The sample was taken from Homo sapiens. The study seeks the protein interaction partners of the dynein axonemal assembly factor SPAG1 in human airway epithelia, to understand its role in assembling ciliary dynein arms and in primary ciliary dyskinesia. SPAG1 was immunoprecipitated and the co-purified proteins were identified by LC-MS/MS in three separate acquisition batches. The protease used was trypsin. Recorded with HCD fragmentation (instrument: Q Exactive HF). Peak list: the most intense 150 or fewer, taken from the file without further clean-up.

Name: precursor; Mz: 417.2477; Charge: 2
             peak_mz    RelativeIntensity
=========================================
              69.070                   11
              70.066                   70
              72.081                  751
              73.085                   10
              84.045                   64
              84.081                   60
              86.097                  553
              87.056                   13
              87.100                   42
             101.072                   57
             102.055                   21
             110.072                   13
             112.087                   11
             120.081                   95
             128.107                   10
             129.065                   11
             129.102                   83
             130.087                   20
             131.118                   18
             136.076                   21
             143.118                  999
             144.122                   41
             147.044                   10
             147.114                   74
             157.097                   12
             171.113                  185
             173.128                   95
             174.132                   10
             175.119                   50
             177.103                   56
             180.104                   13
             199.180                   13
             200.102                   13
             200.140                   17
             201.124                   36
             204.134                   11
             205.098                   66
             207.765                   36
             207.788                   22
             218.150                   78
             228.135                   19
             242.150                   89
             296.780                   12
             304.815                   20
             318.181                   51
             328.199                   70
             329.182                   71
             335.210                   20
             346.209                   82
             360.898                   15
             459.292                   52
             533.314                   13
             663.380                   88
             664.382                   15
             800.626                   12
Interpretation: AVGFIQAK - 0.99
Calculated mass: 832.4807 Da; Share of listed intensity explained: 87%; Backbone bonds with an ion: 6 of 7; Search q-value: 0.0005; Protein match: Villin-like protein (VILL, O15195)
Assigned peaks:
mz,ion
147.11,y1
218.15,y2
346.21,y3
459.29,y4
663.38,y6
171.11,b2
228.14,b3
129.10,y1-H2O
130.09,y1-NH3
201.12,y2-NH3
328.20,y3-H2O
329.18,y3-NH3
143.12,a2
200.14,a3
157.10,internal VG
177.10,internal GF-CO
200.10,internal QA
205.10,internal GF
242.15,internal IQ
318.18,internal GFI
72.08,imm(V)
84.05,imm(Q-NH3)
84.08,imm(K-NH3)
86.10,imm(L/I)
101.07,imm(Q)
120.08,imm(F)
73.09,imm(V) 13C
87.10,imm(L/I) 13C
144.12,a2 13C
664.38,y6 13C